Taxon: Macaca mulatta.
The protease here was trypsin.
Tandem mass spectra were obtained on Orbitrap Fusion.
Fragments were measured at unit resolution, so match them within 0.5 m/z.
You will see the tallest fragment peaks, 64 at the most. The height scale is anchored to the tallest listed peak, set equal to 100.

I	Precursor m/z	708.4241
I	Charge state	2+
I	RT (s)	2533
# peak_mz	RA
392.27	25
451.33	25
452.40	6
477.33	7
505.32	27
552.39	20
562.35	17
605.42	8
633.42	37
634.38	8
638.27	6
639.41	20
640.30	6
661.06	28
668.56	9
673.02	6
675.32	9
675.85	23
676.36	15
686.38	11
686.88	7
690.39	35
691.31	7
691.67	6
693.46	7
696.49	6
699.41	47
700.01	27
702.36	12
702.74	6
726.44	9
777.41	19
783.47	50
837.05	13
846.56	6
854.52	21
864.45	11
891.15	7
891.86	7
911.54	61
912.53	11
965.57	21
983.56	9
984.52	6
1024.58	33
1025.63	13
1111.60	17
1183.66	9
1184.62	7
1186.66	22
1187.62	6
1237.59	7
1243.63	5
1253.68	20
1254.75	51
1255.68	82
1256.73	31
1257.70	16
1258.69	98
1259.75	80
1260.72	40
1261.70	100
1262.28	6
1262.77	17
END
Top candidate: [+304.2071]-SLGAGSSTK[+304.2071]
Posterior probability: 99%
Mods: a TMTpro tag on the N-terminus and a TMTpro tag on K9 | Formula: C48[13C]14H108N12[15N]4O20 | Precursor mass error: +4.2 ppm | Explained intensity: 40% | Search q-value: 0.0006 | Neutral mass: 1414.834 Da | Peptide ends: one end was not made by the enzyme
Annotation: b1+ = 392.27, y1+ = 451.33, y1+ M+1 = 452.40, a2+ = 477.33, b2+ = 505.32, y2+ = 552.39, b3+ = 562.35, a4+ = 605.42, b4+ = 633.42, b4+ M+1 = 634.38, y3+ = 639.41, y3+ M+1 = 640.30, b5+ = 690.39, b5+ M+1 = 691.31, precursor-H2O++ = 699.41, y4+ = 726.44, b6+ = 777.41, y5+ = 783.47, b7-H2O+ = 846.56, y6+ = 854.52, b7+ = 864.45, y7+ = 911.54, y7+ M+1 = 912.53, b8+ = 965.57, y8+ = 1024.58, y8+ M+1 = 1025.63